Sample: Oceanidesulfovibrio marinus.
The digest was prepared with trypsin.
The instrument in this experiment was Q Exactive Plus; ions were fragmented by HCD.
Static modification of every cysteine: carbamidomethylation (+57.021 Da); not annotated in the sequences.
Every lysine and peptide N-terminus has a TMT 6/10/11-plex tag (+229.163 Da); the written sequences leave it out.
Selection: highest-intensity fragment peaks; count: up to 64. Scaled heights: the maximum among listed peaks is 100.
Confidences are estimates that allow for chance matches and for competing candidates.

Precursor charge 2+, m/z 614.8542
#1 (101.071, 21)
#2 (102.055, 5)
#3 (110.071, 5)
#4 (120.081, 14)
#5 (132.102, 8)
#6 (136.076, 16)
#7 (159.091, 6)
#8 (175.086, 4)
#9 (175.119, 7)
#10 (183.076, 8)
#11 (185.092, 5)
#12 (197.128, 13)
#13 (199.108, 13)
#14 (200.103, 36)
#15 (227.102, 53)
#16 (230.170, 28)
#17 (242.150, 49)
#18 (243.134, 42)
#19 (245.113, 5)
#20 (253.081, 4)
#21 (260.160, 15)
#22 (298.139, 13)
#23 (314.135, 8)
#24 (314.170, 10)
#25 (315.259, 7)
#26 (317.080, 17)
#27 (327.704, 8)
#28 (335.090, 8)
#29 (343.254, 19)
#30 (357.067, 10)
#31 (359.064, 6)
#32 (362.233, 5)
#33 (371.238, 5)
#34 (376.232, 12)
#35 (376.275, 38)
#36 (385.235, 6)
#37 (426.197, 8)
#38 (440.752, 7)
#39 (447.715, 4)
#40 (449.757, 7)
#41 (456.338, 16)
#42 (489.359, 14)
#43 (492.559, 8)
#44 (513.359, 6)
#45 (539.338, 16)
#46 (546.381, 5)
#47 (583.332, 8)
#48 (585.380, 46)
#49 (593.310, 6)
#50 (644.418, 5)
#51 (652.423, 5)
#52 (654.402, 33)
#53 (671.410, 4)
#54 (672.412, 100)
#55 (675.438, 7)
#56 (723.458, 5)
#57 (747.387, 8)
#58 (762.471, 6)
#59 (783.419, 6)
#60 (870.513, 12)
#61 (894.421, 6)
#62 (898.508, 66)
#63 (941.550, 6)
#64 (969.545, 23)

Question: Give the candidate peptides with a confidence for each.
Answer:
1) ILESPEAQL	confident

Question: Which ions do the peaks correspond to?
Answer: imm Q = 101.071 | imm E = 102.055 | y1 = 132.102 | cleaved tag = 230.170 | y2-H2O = 242.150 | y2-NH3 = 243.134 | y2 = 260.160 | PEA internal = 298.139 | ESP internal = 314.135 | y3-NH3 = 314.170 | a1 = 315.259 | b1 = 343.254 | PEAQ internal = 426.197 | b2 = 456.338 | b3 = 585.380 | a4 = 644.418 | b4-H2O = 654.402 | b4 = 672.412 | a6 = 870.513 | b6 = 898.508 | a7 = 941.550 | b7 = 969.545
Looks chimeric with: EFSPGM(+15.99)VEAIYK, 3+, precursor 615.67. Ions: y1 = 376.275 | y2 = 539.338 | b3 = 593.310 | y3 = 652.423 | y4 = 723.458 | b5 = 747.387 | b6 = 894.421